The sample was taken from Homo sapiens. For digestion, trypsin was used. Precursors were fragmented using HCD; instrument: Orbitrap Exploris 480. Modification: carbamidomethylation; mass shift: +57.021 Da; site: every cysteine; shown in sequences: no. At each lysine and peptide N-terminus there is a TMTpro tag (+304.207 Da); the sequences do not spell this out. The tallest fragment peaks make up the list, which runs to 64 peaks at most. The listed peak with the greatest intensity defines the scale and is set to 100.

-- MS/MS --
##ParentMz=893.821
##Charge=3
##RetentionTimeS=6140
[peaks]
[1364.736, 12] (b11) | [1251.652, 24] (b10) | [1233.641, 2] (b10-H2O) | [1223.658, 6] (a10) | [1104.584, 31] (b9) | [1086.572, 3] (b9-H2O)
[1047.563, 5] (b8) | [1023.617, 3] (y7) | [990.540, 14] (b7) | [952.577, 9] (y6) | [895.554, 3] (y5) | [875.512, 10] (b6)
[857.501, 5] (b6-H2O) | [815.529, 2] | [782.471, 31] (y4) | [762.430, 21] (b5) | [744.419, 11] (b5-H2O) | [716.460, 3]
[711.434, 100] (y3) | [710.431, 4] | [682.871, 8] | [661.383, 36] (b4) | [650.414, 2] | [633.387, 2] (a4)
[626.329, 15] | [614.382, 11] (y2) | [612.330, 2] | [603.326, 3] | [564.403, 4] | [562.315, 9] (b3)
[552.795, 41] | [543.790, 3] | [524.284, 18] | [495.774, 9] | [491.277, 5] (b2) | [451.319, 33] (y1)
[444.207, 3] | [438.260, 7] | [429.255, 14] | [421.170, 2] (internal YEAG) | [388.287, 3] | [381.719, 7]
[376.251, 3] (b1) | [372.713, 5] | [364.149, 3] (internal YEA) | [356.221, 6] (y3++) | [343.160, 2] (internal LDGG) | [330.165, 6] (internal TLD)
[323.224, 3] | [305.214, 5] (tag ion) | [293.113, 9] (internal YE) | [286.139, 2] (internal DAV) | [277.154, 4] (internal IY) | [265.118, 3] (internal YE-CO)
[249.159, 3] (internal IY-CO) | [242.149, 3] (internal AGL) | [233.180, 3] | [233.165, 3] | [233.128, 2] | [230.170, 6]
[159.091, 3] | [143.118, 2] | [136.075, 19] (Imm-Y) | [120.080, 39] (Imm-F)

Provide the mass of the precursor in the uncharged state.
Subtract 1.00728 from the m/z and multiply the result by 3: 2678.441 Da.

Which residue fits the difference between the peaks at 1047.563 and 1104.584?
The separation is 57.021, consistent with glycine (G) at residue mass 57.021.

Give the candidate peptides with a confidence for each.
- ADAVTLDGGFIYEAGLAPYK 99%

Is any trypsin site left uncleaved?
Missed cleavages: none.

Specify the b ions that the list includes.
b1, b2, b3, b4, b5, b6, b7, b8, b9, b10 and b11.